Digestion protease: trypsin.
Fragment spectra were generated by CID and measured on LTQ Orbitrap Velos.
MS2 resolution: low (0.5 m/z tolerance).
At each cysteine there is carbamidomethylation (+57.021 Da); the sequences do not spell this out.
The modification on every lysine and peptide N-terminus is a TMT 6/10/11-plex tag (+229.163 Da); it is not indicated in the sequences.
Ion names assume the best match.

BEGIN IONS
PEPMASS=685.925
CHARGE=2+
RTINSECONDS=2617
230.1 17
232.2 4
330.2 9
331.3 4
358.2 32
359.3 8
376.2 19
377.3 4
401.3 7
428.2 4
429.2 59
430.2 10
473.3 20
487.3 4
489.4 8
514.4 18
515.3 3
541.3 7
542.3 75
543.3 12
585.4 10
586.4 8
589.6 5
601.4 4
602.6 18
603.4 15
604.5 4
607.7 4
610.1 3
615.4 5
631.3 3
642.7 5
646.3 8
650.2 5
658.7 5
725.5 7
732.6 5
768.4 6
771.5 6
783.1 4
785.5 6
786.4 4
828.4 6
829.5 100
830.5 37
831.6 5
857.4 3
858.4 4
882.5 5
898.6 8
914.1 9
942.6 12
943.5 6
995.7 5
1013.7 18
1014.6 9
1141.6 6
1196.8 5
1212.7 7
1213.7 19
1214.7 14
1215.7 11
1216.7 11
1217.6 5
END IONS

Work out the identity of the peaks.
y1	376.2
y2	489.4
y3	603.4
y4	732.6
y5	829.5
y6	942.6
y7	1013.7
b1	358.2
b2	429.2
b3	542.3
b5	768.4
b6	882.5
y3-18	585.4
a1	330.2
a2	401.3
a3	514.4
b1 13C	359.3
y1 13C	377.3
b2 13C	430.2
b3 13C	543.3
y3 13C	604.5
y5 13C	830.5
y6 13C	943.5
y7 13C	1014.6

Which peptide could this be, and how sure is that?
QALPENLK - 99%

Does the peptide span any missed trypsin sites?
None were missed.

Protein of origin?
Uncharacterized protein (PECAL_4P26480, A0A8J2SYB8), residues 2008 to 2015; the same sequence is also encoded elsewhere (other genes: 1).

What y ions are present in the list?
y1, y2, y3, y4, y5, y6 and y7.

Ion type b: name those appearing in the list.
b1, b2, b3, b5 and b6.